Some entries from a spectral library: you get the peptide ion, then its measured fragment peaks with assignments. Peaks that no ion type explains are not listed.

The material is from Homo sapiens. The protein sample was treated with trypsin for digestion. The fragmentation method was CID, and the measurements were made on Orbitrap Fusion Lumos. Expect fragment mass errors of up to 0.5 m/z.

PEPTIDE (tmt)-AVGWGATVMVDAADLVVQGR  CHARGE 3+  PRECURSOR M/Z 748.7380
232.21 4 y2
360.23 13 y3
459.28 40 y4
460.33 10 y4+i
551.89 12 b9^2
558.44 18 y5
601.58 23 b10^2
643.45 4 b4
671.35 9 y6
694.28 20 b12^2
730.02 30 b13^2
737.44 4 y14^2
771.54 4 b6
786.49 15 y7
787.63 24 b14^2
843.85 18 b15^2
857.53 10 y8
893.73 100 b16^2
943.34 58 b17^2
971.57 12 b8
1035.89 11 b19^2
1043.53 11 y10
1044.50 5 y10+i
1142.66 4 y11
Match confidence: confident

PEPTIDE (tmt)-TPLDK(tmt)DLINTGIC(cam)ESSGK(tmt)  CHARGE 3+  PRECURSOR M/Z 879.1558
564.90 95 b6^2
607.46 37 y4
621.54 27 b7^2
656.39 42 b4
677.94 37 b8^2
719.45 20 y5-17
735.00 31 b9^2
736.54 22 y5
785.73 32 b10^2
814.12 46 b11^2
896.55 38 y6
990.75 69 y14^2
1015.41 44 b14^2
1066.53 37 y8
1130.79 23 b17^2
1153.28 100 y17^2
1281.61 34 y10
1507.82 27 y12
Match confidence: confident

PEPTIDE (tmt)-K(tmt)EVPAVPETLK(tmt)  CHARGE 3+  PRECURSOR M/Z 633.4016
358.78 12 b2^2
376.25 7 y1
408.54 45 b3^2 or y5^2
456.89 2 b4^2
489.38 6 y2
492.31 22 b5^2
542.01 100 b6^2
590.55 14 b7^2 or y3
627.55 2 prec-18^3
654.85 4 b8^2
705.37 3 b9^2
716.54 1 b2
719.57 4 y4
815.66 8 b3
816.54 59 y5
817.53 11 y5+i
915.68 1 y6
983.73 2 b5
986.60 1 y7
1082.72 21 b6
Match confidence: confident

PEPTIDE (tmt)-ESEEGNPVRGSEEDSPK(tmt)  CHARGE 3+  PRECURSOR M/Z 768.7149
376.31 12 y1
377.30 3 y1+i
473.39 9 y2
542.41 5 y3-18
560.42 24 y3
561.37 5 y3+i
575.32 4 b3
614.54 11 b9^2
675.44 4 y4
704.48 9 b4
705.33 3 b4+i
715.54 4 y11^2
751.07 11 b12^2
762.91 9 prec-18^3
801.12 21 y13^2
815.59 5 b13^2
865.65 12 y14^2
873.16 100 b14^2
875.41 10 b6
876.49 2 b6+i
916.85 10 b15^2
972.43 4 b7
973.70 15 y16^2
1077.48 5 y8
1078.58 4 y8+i
Match confidence: confident